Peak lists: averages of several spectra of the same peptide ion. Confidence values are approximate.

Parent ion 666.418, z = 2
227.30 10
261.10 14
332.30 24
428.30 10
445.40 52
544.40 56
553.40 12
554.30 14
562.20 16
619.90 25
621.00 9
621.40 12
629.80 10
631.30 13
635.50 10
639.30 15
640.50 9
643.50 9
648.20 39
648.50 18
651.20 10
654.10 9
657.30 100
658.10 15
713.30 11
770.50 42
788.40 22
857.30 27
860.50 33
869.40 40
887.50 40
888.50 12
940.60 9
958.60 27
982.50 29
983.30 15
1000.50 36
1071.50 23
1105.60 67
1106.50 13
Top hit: LLFTSILVLANK
P(correct): 0.99
Alternatives: n/a
Monoisotopic mass: 1330.8224 Da
Bond coverage: 8 of 11
Protein: ADP-ribosylation factor-like protein alp41 (alp41, Q09767)
Species: Schizosaccharomyces pombe
Identified fragments: 261.10 = y2 | 332.30 = y3 | 445.40 = y4 | 544.40 = y5 | 770.50 = y7 | 857.30 = y8 | 958.60 = y9 | 1105.60 = y10 | 553.40 = y10^2 | 227.30 = b2 | 562.20 = b5 | 788.40 = b7 | 887.50 = b8 | 1000.50 = b9 | 1071.50 = b10 | 940.60 = y9-18 | 869.40 = b8-18 | 982.50 = b9-18 | 888.50 = b8 13C | 1106.50 = y10 13C

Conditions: Organism: Schizosaccharomyces pombe. The technique used to fragment the peptides was CID. Low-resolution MS/MS; allow 0.5 m/z on fragment masses.